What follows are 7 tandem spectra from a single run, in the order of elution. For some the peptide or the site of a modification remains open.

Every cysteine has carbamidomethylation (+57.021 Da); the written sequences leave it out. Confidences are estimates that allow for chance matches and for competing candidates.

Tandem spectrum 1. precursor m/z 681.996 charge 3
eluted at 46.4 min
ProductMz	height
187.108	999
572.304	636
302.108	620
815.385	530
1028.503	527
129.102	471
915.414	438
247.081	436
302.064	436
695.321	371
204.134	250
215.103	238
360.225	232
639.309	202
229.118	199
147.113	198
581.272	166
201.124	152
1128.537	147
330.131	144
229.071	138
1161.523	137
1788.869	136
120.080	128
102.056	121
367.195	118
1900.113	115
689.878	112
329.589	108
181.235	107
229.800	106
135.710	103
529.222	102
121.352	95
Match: EKANDVEEVGGVENPDGVGK isolated at M+2
Estimated probability: 0.90
Source protein: At1g15720 (TRFL5, Q9LMR2); Protein positions: 212-231
Fragment ions:
* 187.11 = y2-NH3
* 572.30 = y6
* 815.39 = y8
* 1028.50 = y11
* 129.10 = y1-H2O
* 915.41 = b8
* 204.13 = y2
* 215.10 = int. DV
* 360.23 = y4
* 639.31 = b6-H2O
* 229.12 = int. VE
* 147.11 = y1
* 201.12 = int. VE-CO
* 102.06 = a1

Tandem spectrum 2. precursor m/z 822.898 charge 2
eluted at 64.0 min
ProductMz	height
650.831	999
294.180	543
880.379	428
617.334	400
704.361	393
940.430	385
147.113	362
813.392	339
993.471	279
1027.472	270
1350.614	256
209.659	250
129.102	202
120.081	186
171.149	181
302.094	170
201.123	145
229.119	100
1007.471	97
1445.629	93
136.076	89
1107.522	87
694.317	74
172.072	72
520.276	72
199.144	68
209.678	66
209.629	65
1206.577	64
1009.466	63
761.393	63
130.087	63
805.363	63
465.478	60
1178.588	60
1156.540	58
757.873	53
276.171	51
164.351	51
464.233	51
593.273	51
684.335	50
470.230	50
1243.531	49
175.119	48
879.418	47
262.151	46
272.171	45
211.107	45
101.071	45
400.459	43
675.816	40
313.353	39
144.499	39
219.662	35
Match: EVDPLRDDSPPEFK isolated at M+1
Estimated probability: 0.99
Fragment ions:
* 650.83 = y11^2
* 294.18 = y2
* 617.33 = y5
* 704.36 = y6
* 940.43 = b8
* 147.11 = y1
* 813.39 = precursor-H2O^2
* 1027.47 = b9
* 1350.61 = b12
* 129.10 = y1-H2O
* 120.08 = immonium F
* 201.12 = a2
* 229.12 = b2
* 520.28 = y4
* 1009.47 = b9-H2O
* 130.09 = y1-NH3
* 757.87 = y13^2
* 276.17 = y2-H2O
* 684.34 = int. PLRDDS
* 211.11 = b2-H2O
* 675.82 = b12^2

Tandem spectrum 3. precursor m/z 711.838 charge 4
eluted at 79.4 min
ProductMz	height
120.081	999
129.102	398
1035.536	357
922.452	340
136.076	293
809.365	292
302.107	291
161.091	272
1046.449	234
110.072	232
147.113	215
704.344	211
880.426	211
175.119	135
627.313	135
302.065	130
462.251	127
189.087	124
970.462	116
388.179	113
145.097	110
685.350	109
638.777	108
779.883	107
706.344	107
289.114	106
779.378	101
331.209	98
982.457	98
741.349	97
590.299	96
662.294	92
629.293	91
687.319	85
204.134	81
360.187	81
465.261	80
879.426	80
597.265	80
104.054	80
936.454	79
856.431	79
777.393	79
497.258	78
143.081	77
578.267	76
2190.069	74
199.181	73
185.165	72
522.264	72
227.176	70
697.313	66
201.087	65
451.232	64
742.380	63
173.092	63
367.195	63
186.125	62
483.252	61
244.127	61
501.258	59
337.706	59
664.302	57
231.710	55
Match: EAIHATEQGFAMGMHGALHINPYYGK isolated at M+1
Estimated probability: 0.75
Not ruled out: EAIHATEQ(deam)GFAMGMHGALHINPYYGK (0.15)
The extra dalton could be deamidation or an isotope peak.
Fragment ions (best match):
* 120.08 = immonium F
* 129.10 = y1-H2O
* 136.08 = immonium Y
* 110.07 = immonium H
* 147.11 = y1
* 880.43 = b8
* 627.31 = y5
* 685.35 = y12^2
* 779.88 = y14^2 iso1
* 779.38 = y14^2
* 982.46 = y18^2
* 741.35 = y6
* 204.13 = y2
* 104.05 = immonium M
* 578.27 = b11^2
* 522.26 = b5
* 201.09 = b2
* 451.23 = b4
* 173.09 = a2
* 367.20 = y3

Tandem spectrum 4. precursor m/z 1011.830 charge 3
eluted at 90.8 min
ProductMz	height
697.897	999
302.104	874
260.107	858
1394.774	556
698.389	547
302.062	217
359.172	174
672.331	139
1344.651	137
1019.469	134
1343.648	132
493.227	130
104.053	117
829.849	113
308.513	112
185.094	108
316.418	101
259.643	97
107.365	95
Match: MQVTGEAEYTDDTPVPPNTLHAAFVLSK isolated at M+2
Estimated probability: 0.60
Fragment ions:
* 697.90 = y13^2
* 260.11 = b2
* 1394.77 = y13
* 359.17 = b3
* 104.05 = immonium M

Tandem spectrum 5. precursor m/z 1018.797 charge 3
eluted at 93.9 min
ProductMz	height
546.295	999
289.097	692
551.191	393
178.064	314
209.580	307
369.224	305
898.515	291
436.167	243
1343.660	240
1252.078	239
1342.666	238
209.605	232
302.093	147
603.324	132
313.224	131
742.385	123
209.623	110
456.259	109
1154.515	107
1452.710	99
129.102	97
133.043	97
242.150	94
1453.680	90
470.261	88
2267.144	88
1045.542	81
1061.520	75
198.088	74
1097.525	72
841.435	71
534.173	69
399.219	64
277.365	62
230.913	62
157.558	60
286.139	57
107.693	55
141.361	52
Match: CQFDPVNGGEMSQLEYHNCLKPPSVF isolated at M+1
Estimated probability: 0.50
Not ruled out: CQFDPVN(deam)GGEMSQLEYHNCLKPPSVF (0.05)
The extra dalton could be deamidation or an isotope peak.
Fragment ions (best match):
* 546.30 = y5
* 289.10 = b2
* 551.19 = b4
* 436.17 = b3
* 1343.66 = y11-H2O
* 1252.08 = y22^2
* 133.04 = a1
* 242.15 = int. QL
* 534.17 = b4-NH3

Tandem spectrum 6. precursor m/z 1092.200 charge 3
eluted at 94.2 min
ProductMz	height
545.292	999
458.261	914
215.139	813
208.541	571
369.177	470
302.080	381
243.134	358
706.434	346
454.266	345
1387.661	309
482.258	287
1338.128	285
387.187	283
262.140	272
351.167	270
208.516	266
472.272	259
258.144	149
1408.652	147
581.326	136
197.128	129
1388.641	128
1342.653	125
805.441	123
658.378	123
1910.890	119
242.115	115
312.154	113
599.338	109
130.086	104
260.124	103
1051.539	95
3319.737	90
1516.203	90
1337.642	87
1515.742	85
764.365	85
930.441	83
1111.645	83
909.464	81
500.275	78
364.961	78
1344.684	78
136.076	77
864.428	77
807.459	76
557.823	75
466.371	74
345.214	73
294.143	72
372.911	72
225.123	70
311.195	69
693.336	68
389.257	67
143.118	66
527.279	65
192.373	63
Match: ELSGLVDNVN(deam)IHAPEIYSNCQNFISPVDK isolated at M+1
Estimated probability: 0.65
Not ruled out: ELSGLVDN(deam)VNIHAPEIYSNCQNFISPVDK isolated at M+1 (0.10); ELSGLVDNVNIHAPEIYSNCQNFISPVDK isolated at M+2 (0.10)
The extra dalton could be deamidation or an isotope peak.
Fragment ions (best match):
* 545.29 = y5
* 458.26 = y4
* 215.14 = a2
* 369.18 = b4-H2O
* 243.13 = b2
* 1387.66 = y24^2
* 482.26 = b5-H2O
* 1338.13 = y23^2
* 387.19 = b4
* 262.14 = y2
* 258.14 = int. LSG
* 1408.65 = y12
* 581.33 = b6-H2O
* 197.13 = int. PV
* 805.44 = y7
* 658.38 = y6
* 1910.89 = y16
* 312.15 = b3-H2O
* 599.34 = b6
* 130.09 = y1-NH3
* 909.46 = b9-H2O
* 500.28 = b5
* 136.08 = immonium Y
* 225.12 = b2-H2O
* 527.28 = y5-H2O

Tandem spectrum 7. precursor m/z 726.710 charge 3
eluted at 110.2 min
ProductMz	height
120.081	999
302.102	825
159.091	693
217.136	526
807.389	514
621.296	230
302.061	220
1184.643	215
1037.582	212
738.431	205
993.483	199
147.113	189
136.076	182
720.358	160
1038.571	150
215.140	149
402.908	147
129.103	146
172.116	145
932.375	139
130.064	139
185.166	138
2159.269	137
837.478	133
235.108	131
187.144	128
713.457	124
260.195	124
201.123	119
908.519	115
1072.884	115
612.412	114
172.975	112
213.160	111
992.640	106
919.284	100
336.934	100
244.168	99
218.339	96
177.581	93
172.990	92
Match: VLARPNSVAEFWSVVDEMK isolated at M+1
Estimated probability: 0.99
Fragment ions:
* 120.08 = immonium F
* 159.09 = immonium W
* 807.39 = y7
* 621.30 = y5
* 1184.64 = b11
* 1037.58 = b10
* 738.43 = b7
* 993.48 = y8
* 147.11 = y1
* 720.36 = y6
* 129.10 = y1-H2O
* 185.17 = a2
* 837.48 = b8
* 908.52 = b9
* 213.16 = b2

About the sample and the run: organism=Arabidopsis thaliana. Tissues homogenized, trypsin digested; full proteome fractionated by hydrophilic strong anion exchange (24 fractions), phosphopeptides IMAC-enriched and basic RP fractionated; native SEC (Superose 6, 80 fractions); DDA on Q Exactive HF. Experimental condition: strain: Columbia-0; genotype: wild type. Digestion of the proteins employed trypsin. Setup: Q Exactive HF, HCD.